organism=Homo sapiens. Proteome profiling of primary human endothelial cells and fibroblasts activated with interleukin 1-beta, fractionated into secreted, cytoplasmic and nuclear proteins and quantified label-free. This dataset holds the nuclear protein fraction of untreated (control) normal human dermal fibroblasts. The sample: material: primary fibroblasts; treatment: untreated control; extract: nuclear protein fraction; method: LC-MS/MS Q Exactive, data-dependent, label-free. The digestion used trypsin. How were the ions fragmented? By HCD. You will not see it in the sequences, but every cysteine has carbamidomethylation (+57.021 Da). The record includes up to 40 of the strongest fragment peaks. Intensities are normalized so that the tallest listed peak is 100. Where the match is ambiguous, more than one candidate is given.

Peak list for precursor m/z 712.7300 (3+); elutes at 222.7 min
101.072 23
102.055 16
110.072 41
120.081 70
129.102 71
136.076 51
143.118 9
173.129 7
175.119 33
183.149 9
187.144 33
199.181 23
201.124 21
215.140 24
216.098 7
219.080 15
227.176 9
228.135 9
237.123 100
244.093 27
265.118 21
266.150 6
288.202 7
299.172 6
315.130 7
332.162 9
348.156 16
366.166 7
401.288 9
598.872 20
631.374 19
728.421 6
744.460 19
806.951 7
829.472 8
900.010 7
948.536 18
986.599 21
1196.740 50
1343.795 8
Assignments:
ion	m/z
y1	175.119
y2	288.202
y3	401.288
y5	631.374
y6	744.460
y8	986.599
y10	1196.740
y10^2	598.872
y11	1343.795
y14^2	829.472
b2	265.118
b3	366.166
b3-H2O	348.156
a2	237.123
int. TI-CO	187.144
int. LL-CO	199.181
int. TI	215.140
int. N[Deamidated]Q-CO	216.098
int. LL	227.176
int. LN	228.135
int. N[Deamidated]Q	244.093
int. AN[Deamidated]Q	315.130
imm Q	101.072
imm E	102.055
imm F	120.081
imm Y	136.076
Proposed sequence: TYTIAN[Deamidated]QFPLNKLTELLR
Probability: 0.60
Alternatives: TYTIANQ[Deamidated]FPLNKLTELLR - 0.35
The peaks do not settle the modification site.
From protein: Phenylalanine--tRNA ligase beta subunit (FARSB, Q9NSD9)
Protein's organism: Homo sapiens